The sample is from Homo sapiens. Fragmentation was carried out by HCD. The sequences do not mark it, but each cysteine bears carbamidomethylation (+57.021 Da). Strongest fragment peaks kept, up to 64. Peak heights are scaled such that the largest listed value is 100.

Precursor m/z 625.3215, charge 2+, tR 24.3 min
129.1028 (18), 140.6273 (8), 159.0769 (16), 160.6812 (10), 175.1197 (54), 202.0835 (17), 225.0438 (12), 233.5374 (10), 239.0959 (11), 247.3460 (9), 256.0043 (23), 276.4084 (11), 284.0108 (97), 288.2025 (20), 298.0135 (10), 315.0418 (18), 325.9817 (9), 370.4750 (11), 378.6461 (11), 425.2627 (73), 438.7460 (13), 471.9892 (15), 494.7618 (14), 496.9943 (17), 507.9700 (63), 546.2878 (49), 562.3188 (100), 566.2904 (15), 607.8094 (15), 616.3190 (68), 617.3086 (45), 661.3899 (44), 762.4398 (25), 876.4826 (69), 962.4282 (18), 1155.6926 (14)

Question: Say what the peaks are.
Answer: {"y1": 175.12, "y2": 288.20, "y3": 425.26, "y4": 562.32, "y5": 661.39, "y6": 762.44, "y7": 876.48, "y7^2": 438.75, "y9^2": 546.29, "b2": 159.08, "y10-NH3^2": 566.29, "prec-H2O^2": 616.32}

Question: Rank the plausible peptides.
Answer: TGSQNTVHHIR
ID confidence: 0.99
Runners-up: none

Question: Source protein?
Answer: Zinc finger protein 114 (ZNF114, Q8NC26), residues 201 to 211.

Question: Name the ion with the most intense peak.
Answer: Ion: y4. m/z: 562.3188. Corresponds to the last 4 residues (HHIR), charge 1+.

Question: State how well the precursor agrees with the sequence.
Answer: m/z calculated: 625.3234. Resulting error: -3.1 ppm.